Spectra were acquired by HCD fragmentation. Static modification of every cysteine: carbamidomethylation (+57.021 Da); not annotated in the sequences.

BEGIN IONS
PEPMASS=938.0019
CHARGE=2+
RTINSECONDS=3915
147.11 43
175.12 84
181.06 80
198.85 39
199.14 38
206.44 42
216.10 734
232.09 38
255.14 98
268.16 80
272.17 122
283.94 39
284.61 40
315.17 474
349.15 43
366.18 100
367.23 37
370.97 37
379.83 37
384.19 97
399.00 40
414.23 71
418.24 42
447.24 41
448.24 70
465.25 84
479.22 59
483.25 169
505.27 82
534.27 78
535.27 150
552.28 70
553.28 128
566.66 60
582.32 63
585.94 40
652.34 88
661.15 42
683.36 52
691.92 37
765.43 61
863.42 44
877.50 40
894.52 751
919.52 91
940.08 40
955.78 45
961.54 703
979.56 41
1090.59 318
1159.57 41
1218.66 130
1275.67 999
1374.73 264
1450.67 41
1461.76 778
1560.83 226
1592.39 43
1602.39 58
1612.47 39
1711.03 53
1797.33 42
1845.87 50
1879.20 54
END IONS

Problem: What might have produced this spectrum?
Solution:
- SQVVSVGQEPVLFSGSVR	near certain

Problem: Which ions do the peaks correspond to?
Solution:
ion	m/z
y1+	175.12
y4+	418.24
y5+	505.27
y6+	652.34
y7+	765.43
y9+	961.54
y10+	1090.59
y12+	1275.67
y13+	1374.73
y14+	1461.76
y15+	1560.83
b2+	216.10
b3+	315.17
b4+	414.23
b5-H2O+	483.25
b6-H2O+	582.32
internal VV	199.14